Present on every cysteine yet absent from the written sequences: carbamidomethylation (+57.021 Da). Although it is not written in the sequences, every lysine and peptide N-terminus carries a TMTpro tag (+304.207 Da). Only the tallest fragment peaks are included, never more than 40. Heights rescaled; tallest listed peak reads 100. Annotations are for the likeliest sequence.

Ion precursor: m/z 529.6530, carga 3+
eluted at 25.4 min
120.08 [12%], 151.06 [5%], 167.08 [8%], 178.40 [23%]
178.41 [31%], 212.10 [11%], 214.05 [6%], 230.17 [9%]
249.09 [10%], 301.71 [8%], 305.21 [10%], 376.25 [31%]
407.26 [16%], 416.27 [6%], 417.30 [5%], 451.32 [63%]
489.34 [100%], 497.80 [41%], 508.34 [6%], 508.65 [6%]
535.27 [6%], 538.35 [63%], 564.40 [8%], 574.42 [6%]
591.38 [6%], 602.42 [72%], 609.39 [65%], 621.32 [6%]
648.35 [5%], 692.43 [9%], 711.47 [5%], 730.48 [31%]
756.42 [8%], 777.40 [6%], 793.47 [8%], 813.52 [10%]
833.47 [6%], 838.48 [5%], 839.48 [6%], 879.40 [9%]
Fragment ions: 489.34 b2, 602.42 b3, 609.39 y3, 451.32 y1, 538.35 y2, 376.25 b1, 730.48 b4, 813.52 b5-H2O, 305.21 intact tag, 249.09 TM(ox) internal, 692.43 y4-CH4SO, 793.47 y5-CH4SO, 756.42 y4, 574.42 a3, 591.38 y3-H2O
Best hit: ALLQTM(ox)ASK - very high, 99%
Mods: oxidation on M6; Chemical formula: C57[13C]14H125N13[15N]4O20S; Calculated monoisotopic mass: 1585.9359 Da; Error: +0.8 ppm; Explained intensity: 66%; Cleavages seen: 8 of 8; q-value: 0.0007; From protein: HEAT repeat-containing protein 3 (HEATR3, Q7Z4Q2); Position in protein: 521-529; Species: Homo sapiens; Stretches of unproven order: none

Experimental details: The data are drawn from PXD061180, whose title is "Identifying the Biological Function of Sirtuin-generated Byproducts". Material from Homo sapiens was analysed. The study asks whether O-acetyl-ADP-ribose, a byproduct of sirtuin deacetylation, and related metabolites bind proteins. HCT116 cell lysates were treated with water or each metabolite, heated over a temperature gradient, and the soluble proteome was quantified in one TMTpro multiplex using a proteome integral solubility (PISA) assay. The runs are basic reversed-phase fractions of that single multiplex. The sample: strain: HCT116; material: cell lysate; extract: soluble fraction after 48-58 °C heat gradient; multiplexed treatments: water control, O-acetyl-ADP-ribose, ADP-ribose, nicotinamide, NAD, AMP (1 mM each). Protein cleavage by trypsin. These are HCD spectra acquired on Orbitrap Fusion Lumos.